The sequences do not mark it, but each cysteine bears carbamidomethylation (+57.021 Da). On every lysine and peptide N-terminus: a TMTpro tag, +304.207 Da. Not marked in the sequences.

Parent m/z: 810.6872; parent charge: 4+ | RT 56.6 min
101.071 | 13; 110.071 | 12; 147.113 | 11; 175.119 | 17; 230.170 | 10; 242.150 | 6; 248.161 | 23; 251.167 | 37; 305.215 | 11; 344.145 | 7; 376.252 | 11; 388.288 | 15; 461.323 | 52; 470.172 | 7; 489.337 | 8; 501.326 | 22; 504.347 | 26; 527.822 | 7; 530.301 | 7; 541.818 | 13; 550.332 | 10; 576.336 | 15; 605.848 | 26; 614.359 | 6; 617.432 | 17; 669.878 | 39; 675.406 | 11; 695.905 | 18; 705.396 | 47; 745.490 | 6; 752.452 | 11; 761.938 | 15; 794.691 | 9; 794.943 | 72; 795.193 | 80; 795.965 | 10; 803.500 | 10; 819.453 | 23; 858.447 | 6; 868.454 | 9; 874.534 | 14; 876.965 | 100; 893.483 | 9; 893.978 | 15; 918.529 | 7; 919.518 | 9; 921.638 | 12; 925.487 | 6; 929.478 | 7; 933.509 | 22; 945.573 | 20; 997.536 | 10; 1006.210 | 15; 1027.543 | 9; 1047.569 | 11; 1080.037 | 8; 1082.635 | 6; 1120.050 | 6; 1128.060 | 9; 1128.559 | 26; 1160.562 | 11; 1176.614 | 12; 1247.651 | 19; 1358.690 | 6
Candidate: ALKPPCDLSM(ox)QSVEIAGTTDGIRR
Estimated confidence: 90%
Modifications: oxidation on M10
Elemental formula: C125[13C]14H237N35[15N]4O44S2
Mass error: -3.2 ppm
Matched intensity: 25%
Backbone bonds with an ion: 10 of 23
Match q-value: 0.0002
Protein: Long-chain-fatty-acid--CoA ligase 1 (Acsl1, P41216)
Taxon: Mus musculus
Neutral mass: 3238.720 Da
Fragment matches:
* 101.071 = Imm-Q
* 175.119 = y1
* 242.150 = IAG internal
* 251.167 = y4++
* 305.215 = tag ion
* 376.252 = b1
* 461.323 = b3++
* 470.172 = PPCD internal
* 489.337 = b2
* 501.326 = y4
* 530.301 = y10++
* 695.905 = b7++
* 752.452 = b8++
* 794.691 = prec-CH4SO++++
* 795.965 = b9++
* 858.447 = y8-NH3
* 921.638 = b3
* 929.478 = y9-NH3
* 933.509 = b11++

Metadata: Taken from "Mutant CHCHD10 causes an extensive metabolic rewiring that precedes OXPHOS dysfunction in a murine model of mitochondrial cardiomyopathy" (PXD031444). The biological material was derived from Mus musculus. Digested with trypsin. Fragment spectra were generated by HCD and measured on Orbitrap Fusion Lumos.